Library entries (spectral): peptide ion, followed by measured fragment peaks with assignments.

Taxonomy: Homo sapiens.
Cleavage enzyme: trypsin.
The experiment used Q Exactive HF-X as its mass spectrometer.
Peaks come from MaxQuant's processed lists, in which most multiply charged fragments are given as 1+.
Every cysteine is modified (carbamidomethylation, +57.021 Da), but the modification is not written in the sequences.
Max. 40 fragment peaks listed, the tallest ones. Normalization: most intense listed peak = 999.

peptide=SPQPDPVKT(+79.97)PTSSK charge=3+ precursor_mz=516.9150
213.088[117]
226.119[205]
235.145[96]
251.151[129]
298.207[69]
313.152[80] b3
321.178[84] y3
426.267[280]
467.749[185]
476.759[80]
508.239[67]
510.242[270]
519.279[426] y5
569.810[108] y11-H3PO4++
602.317[414] y6-H3PO4
608.217[110]
638.299[219]
673.440[66]
730.410[91] y7-H3PO4
736.276[104]
757.376[201]
771.419[205]
785.370[213]
803.383[67]
828.387[93] y7
926.527[76] y9-H3PO4
926.536[325]
935.499[999]
953.509[312]
1006.502[68] y9-H2O
1024.509[529] y9
1033.466[493]
1139.574[89]
1218.597[74]
1236.595[192] y11
1249.653[187]
1295.776[76]
1347.630[117] y12-NH3
1393.752[66]
1461.704[68] y13
Certainty: almost certain

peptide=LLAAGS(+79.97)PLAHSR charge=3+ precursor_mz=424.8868
200.184[55]
207.113[16]
211.144[18] internal PL
224.103[44]
227.176[157] b2
262.151[84] y2
269.125[94]
280.166[63]
298.213[16] b3
318.148[17]
334.037[20]
337.184[26]
366.696[16]
394.713[17]
399.210[162] y3
408.225[20]
422.073[45]
451.995[16]
453.227[28]
465.747[21]
466.251[24]
470.247[317] y4
479.262[28]
488.222[30] y9++
518.093[17]
531.963[17]
583.330[166] y5
593.317[19]
663.368[19]
680.384[651] y6
749.405[401] y7-H3PO4
789.396[17]
806.427[999] y8-H3PO4
877.465[310] y9-H3PO4
887.450[34]
904.401[15] y8
913.464[85]
948.501[441] y10-H3PO4
1046.480[47] y10
1061.587[21] y11-H3PO4
Certainty: almost certain